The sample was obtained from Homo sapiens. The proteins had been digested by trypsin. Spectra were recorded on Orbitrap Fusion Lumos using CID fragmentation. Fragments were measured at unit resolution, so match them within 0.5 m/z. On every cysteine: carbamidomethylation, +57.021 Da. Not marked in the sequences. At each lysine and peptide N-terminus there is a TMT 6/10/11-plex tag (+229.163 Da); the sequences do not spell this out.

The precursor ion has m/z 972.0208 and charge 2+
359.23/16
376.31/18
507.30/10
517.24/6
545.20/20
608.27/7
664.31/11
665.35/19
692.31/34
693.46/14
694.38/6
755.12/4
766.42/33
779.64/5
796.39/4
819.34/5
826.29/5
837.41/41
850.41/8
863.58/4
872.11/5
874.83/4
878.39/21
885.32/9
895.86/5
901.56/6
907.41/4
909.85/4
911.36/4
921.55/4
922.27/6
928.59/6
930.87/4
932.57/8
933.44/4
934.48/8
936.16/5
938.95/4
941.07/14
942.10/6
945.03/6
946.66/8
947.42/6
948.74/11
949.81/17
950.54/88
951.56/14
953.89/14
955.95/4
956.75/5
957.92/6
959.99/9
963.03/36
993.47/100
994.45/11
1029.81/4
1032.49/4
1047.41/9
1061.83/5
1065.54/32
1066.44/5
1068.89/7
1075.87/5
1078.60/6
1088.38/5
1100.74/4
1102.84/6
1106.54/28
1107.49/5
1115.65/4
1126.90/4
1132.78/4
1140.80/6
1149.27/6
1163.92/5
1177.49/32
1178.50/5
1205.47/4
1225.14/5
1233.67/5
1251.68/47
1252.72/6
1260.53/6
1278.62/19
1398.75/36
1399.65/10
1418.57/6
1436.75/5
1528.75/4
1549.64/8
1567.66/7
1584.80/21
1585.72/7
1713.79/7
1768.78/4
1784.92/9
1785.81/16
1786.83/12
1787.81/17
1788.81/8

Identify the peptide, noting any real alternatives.
1. EWFWDLATGTMK: secure

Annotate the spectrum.
376.31,y1
507.30,y2
608.27,y3
665.35,y4
766.42,y5
837.41,y6
950.54,y7
1065.54,y8
1251.68,y9
1398.75,y10
1584.80,y11
359.23,b1
545.20,b2
692.31,b3
878.39,b4
993.47,b5
1106.54,b6
1177.49,b7
1278.62,b8
1436.75,b10
1567.66,b11
932.57,y7-H2O
1233.67,y9-H2O
1260.53,b8-H2O
1549.64,b11-H2O
517.24,a2
664.31,a3
850.41,a4
963.03,p-H2O++
693.46,b3 13C
951.56,y7 13C
994.45,b5 13C
1066.44,y8 13C
1107.49,b6 13C
1178.50,b7 13C
1252.72,y9 13C
1399.65,y10 13C
1585.72,y11 13C

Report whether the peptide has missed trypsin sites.
Missed sites: 0.

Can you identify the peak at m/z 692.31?
The peak at m/z 692.31 belongs to b3, i.e. the first 3 residues (EWF), charge 1+.

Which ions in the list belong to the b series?
b1, b2, b3, b4, b5, b6, b7, b8, b10 and b11.

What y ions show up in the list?
y1, y2, y3, y4, y5, y6, y7, y8, y9, y10 and y11.